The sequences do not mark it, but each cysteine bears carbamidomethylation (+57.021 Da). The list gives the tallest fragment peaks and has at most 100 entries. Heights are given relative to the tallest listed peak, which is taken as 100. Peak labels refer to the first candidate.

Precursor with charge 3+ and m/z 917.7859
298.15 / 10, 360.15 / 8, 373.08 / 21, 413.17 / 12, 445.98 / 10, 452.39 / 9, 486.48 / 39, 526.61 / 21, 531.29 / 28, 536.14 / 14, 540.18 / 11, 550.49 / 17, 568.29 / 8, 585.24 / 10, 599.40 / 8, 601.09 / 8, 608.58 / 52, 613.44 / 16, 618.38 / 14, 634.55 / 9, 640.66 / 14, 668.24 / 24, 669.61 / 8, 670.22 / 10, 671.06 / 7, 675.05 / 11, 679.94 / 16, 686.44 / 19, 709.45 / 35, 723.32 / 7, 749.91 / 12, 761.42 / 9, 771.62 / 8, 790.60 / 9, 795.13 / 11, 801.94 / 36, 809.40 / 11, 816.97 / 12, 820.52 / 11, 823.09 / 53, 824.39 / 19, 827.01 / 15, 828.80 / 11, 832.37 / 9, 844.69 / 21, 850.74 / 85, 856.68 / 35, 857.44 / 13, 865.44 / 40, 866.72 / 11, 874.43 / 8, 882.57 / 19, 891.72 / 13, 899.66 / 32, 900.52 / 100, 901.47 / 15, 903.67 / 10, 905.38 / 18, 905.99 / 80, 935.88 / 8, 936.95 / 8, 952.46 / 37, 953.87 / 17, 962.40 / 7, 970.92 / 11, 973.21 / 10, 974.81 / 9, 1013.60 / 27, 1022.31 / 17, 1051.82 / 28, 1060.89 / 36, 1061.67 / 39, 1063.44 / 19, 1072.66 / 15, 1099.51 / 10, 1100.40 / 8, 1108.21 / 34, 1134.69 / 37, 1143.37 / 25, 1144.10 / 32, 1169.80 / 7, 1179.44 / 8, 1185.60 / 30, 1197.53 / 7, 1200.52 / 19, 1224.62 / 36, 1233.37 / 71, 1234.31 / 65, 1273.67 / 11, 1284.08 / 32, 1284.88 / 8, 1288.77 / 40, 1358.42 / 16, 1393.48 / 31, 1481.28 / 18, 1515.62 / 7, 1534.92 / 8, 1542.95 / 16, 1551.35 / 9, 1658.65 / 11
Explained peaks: y4 = 608.58, y5 +T = 709.45, y7 +GV = 865.44, y8 +S = 952.46, y9 +M(ox) = 1099.51, y9^2+ = 550.49, y10 +T = 1200.52, y10^2+ = 601.09, y12 +SA = 1358.42, y12^2+ = 679.94, y19^2+ = 1060.89, y20^2+ +F = 1134.69, y22^3+ +PT = 823.09, y23^2+ +T = 1284.08, y23^3+ = 856.68, b16^2+ = 827.01, b17^2+ +M(ox) = 900.52, b20^2+ +SGV = 1022.31, b21^2+ +T = 1072.66, b6-H2O = 613.44, b15-NH3 = 1534.92, b17-H2O^2+ = 891.72, y21^3+ or y6-H2O = 790.60, y9 isotope = 1100.40
Likeliest peptide: LATPTFGDLNHLISATM(ox)SGVTCCLR
Est. probability: 99%
Elemental formula: C116H191N33O38S3
Calculated mass: 2750.3190 Da
Error: +6.1 ppm
Share of listed intensity explained: 31%
Backbone bonds with an ion: 11 of 24
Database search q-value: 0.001
Observed mass: 2750.336 Da

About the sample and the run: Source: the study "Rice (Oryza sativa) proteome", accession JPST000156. The sample under study is from Oryza sativa. Recorded for this sample: material: undifferentiated cultured cells; extract: tryptic digest; fraction: IEF fraction 5. The enzyme used for digestion was trypsin. The peptides were measured on LTQ Orbitrap. Fragment masses are of low resolution, good to about 0.5 m/z.